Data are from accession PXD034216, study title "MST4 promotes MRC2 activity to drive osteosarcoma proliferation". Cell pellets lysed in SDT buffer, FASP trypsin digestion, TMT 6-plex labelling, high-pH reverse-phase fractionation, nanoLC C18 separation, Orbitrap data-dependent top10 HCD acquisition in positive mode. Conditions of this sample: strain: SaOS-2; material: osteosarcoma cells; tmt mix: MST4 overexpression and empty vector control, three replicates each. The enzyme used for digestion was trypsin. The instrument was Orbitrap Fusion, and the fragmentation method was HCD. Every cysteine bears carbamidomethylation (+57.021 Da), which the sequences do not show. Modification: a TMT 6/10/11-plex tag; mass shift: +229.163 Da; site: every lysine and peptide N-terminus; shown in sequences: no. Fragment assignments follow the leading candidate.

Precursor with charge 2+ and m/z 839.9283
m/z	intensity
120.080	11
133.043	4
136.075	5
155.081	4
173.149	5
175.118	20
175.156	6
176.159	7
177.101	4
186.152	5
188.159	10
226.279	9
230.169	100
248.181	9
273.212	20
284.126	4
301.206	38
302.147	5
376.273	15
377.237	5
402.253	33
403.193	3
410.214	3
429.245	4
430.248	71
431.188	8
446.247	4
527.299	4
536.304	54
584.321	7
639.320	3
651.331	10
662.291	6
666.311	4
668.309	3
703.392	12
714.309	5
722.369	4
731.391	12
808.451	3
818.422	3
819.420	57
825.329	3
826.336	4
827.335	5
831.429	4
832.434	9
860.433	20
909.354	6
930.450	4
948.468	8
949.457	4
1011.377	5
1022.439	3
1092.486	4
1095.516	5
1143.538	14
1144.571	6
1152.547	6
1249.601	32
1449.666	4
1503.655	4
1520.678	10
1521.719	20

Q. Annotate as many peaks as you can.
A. F immonium (120.080), C(cam) immonium (133.043), internal PG (155.081), cleaved tag (230.169), a1 (273.212), b1 (301.206), internal PGF (302.147), y1 (376.273), a2 (402.253), y5++ (410.214), b2 (430.248), internal EPGF (431.188), b3 (527.299), y2 (536.304), b4 (584.321), y3 (651.331), a5 (703.392), y4 (722.369), b5 (731.391), y5 (819.420), a6 (832.434), b6 (860.433), y6-H2O (930.450), y6 (948.468), y7 (1095.516), b9 (1143.538), y8 (1152.547), y9 (1249.601)

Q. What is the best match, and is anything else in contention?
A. AEPGFEPADCK
Confidence: firm, 99%

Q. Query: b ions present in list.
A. b1, b2, b3, b4, b5, b6 and b9.